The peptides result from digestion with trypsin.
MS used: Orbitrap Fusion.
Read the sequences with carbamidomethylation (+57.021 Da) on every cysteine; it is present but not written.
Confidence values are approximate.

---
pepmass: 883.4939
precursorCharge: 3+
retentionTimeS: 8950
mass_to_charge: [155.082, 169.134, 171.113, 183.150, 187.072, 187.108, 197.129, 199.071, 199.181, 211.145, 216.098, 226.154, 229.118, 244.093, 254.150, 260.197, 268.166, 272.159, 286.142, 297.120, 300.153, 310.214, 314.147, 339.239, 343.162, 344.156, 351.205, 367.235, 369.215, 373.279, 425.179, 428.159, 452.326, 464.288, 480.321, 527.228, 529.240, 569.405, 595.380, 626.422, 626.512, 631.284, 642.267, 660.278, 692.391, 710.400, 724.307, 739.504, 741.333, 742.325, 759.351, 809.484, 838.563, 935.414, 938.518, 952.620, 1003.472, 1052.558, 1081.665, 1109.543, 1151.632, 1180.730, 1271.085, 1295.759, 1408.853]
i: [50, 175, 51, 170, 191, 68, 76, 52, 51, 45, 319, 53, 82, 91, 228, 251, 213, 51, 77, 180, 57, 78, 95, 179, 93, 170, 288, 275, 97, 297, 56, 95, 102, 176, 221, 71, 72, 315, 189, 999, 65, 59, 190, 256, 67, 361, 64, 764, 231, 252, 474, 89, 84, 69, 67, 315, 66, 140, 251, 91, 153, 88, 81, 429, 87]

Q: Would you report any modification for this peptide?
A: No modifications to list.

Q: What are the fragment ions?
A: 260.197 y2 +LK, 373.279 y3 +L, 569.405 y5 +PV, 626.422 y6 +G, 739.504 y7 +L, 838.563 y8 +V, 952.620 y9 +N, 1081.665 y10 +E, 1180.730 y11 +V, 1295.759 y12 +D, 1408.853 y13 +I, 216.098 b2 +SQ, 344.156 b3 +Q, 529.240 b5 +GQ, 660.278 b6 +M, 759.351 b7 +V, 199.071 b2-17, 642.267 b6-18, 741.333 b7-18, 742.325 b7-17, 1109.543 b11-18, 155.082 int GP, 169.134 int VP-28, 171.113 int LG, 183.150 int PL-28, 197.129 int VP, 211.145 int PL, 229.118 int ID, 244.093 int EN, 254.150 int GPV, 268.166 int PLG, 272.159 int LGT, 310.214 int VPL, 314.147 int QQG, 343.162 int VEN, 367.235 int VPLG, 369.215 int PLGT, 595.380 int PLGTLI

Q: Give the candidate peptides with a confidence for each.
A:
* SQQGQMVPLGTLIDVENVLGPVLLK 99%

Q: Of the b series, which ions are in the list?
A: b2, b3, b5, b6 and b7.